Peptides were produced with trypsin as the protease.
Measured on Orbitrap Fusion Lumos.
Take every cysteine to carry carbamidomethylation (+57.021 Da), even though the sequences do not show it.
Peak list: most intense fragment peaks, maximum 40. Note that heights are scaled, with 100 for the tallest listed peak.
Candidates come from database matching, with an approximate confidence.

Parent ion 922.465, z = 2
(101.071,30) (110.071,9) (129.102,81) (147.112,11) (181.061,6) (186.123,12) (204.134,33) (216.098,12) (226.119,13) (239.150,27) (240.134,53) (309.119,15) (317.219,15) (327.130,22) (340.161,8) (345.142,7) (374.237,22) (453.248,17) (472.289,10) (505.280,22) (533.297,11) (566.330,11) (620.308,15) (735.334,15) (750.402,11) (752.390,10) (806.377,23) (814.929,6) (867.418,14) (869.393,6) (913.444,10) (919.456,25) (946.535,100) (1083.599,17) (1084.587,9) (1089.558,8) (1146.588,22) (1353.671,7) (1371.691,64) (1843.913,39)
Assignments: y1 +K 147.112 | y2 +G 204.134 | y3 +L 317.219 | y4 +G 374.237 | y5 +M 505.280 | y6 +D 620.308 | y7 +D 735.334 | y8 +A 806.377 | y9 +L 919.456 | y11 +GI 1089.558 | y12 +G 1146.588 | y14 +PQ 1371.691 | y15^2 +K 750.402 | b3 +ESQ 345.142 | y1-H2O 129.102 | y2-H2O 186.123 | y14-H2O 1353.671 | b3-H2O 327.130 | p 1843.913 | PQGG internal 340.161 | PQGGI internal 453.248 | PQGGIL internal 566.330 | imm Q 101.071
Ranked matches:
1. ESQKPQGGILADDMGLGK [99%]
PTMs: none; Molecular formula: C77H130N22O28S; Bond coverage: 13 of 17; Order not shown by the fragments: E1-Q3, P5-Q6, G8-I9